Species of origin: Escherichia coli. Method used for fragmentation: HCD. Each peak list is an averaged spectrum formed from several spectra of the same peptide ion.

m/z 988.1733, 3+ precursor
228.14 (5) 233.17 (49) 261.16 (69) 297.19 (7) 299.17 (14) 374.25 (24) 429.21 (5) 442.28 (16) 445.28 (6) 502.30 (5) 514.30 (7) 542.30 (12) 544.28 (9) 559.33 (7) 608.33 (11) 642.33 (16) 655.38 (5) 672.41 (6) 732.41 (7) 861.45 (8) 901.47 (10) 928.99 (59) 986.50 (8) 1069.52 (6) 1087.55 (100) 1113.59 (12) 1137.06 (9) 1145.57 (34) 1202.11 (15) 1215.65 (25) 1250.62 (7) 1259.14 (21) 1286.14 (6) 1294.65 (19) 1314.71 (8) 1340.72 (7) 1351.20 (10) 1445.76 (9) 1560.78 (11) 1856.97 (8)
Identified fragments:
- y4+, 502.30
- y6+ +MV, 732.41
- y7+ +E, 861.45
- y9+ +PE, 1087.55
- y9++, 544.28
- y10+ +K, 1215.65
- y10++, 608.33
- y11+ +V, 1314.71
- y12+ +M, 1445.76
- y13+ +D, 1560.78
- y16+ +PAK, 1856.97
- y16++, 928.99
- y17++ +D, 986.50
- y24+++, 901.47
- b2+ +FL, 261.16
- b3+ +L, 374.25
- b4+ +A, 445.28
- b5+ +N, 559.33
- b6+ +L, 672.41
- y20-H2O++, 1137.06
- y22-H2O++, 1250.62
- y23-H2O++, 1286.14
- b5-NH3+, 542.30
- b6-NH3+, 655.38
- a2+, 233.17
- internal NL, 228.14
- internal PAK, 297.19
- internal LAN, 299.17
- internal PAKDMV, 642.33
Peptide: FLLANLN(+0.98)GFDPAKDMVKPEEMVVLDR, probability 55%; FLLAN(+0.98)LNGFDPAKDMVKPEEMVVLDR, probability 40%